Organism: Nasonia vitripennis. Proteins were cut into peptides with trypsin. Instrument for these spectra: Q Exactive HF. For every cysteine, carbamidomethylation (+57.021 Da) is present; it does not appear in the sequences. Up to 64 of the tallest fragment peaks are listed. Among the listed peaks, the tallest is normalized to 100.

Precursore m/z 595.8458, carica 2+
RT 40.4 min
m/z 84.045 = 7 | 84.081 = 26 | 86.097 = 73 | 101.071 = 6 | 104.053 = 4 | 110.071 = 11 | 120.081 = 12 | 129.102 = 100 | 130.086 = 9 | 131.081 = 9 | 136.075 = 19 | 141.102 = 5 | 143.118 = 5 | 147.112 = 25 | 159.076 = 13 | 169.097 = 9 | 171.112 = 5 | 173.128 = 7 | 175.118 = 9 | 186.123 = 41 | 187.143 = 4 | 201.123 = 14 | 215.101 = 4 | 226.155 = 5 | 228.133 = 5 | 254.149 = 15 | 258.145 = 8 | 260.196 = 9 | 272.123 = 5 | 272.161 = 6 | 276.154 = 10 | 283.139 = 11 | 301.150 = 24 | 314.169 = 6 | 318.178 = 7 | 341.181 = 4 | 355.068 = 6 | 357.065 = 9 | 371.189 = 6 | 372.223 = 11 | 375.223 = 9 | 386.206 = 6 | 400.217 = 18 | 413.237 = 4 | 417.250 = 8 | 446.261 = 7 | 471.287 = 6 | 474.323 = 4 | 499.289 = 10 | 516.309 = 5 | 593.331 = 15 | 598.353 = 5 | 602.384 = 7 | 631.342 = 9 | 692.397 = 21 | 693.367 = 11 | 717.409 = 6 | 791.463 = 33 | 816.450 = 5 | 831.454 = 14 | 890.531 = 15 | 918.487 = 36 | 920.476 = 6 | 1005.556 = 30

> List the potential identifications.
1) GKDVVVFAVEK (99%)

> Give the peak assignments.
imm E-H2O at 84.045; imm K-NH3 at 84.081; imm F at 120.081; y1-H2O at 129.102; y1-NH3 at 130.086; y1 at 147.112; b2-NH3 at 169.097; b2 at 186.123; y2-H2O at 258.145; y2 at 276.154; b3-H2O at 283.139; b3 at 301.150; internal DVV at 314.169; internal VFA at 318.178; a4 at 372.223; y3 at 375.223; b4 at 400.217; internal DVVV at 413.237; internal VVFA at 417.250; y4 at 446.261; a5 at 471.287; b5 at 499.289; y5 at 593.331; b6 at 598.353; y6 at 692.397; y7 at 791.463; b8 at 816.450; y8 at 890.531; y9 at 1005.556
Probably mixed in: GTISNDGATILK, 2+, precursor 595.33. Ions: b2 at 159.076; y2 at 260.196; b3 at 272.161; y6 at 602.384; y7 at 717.409; y8 at 831.454; y9 at 918.487